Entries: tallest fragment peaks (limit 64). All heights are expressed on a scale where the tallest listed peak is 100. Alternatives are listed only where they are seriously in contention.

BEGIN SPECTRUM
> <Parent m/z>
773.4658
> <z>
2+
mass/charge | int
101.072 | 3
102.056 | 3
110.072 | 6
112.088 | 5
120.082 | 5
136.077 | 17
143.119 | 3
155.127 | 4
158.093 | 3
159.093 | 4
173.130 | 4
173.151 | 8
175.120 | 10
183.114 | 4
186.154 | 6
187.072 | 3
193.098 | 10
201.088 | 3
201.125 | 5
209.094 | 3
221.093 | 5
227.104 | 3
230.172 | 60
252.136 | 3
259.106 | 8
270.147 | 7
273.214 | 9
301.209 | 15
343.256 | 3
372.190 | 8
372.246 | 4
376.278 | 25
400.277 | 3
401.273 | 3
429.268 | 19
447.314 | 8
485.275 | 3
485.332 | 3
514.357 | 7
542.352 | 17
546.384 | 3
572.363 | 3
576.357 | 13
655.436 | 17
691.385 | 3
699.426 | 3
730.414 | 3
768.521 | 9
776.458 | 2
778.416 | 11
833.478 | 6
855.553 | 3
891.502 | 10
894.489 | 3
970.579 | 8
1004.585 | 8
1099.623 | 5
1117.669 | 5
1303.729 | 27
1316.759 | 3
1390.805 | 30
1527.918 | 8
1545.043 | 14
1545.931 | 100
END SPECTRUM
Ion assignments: imm(Q) at 101.072, imm(E) at 102.056, cleaved tag at 230.172, a1 at 273.214, b1 at 301.209, y1 at 376.278, a2 at 401.273, b2 at 429.268, y2 at 447.314, a3 at 514.357, b3 at 542.352, y3 at 576.357, b4 at 655.436, y4 at 691.385, b5 at 768.521, y5 at 778.416, b6 at 855.553, y6 at 891.502, b7 at 970.579, y7 at 1004.585, b8 at 1099.623, y8 at 1117.669, prec at 1545.931
Ranking:
1) (tmt)-AQLLLSDEAK(tmt) (99%)
Modifications: a TMT 6/10/11-plex tag on the N-terminus and a TMT 6/10/11-plex tag on K10
Formula: C63[13C]8H122N14[15N]2O21
Share of listed intensity explained: 59%
Cleavages seen: 9 of 9
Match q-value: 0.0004
Protein match: Chromosome partition protein Smc (smc, Q0KA09)
Position in protein: 675-684
Organism: Cupriavidus necator
Order not shown by the fragments: none

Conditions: Species: Cupriavidus necator H16. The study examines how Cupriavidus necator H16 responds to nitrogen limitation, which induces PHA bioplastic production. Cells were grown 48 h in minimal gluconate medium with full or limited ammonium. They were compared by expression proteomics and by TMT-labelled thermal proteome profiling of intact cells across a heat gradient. Recorded for this sample: strain: H16; material: cells. enzyme=trypsin. Mass spectrometer: Q Exactive. Note that fragments of known charge are reported as if singly charged.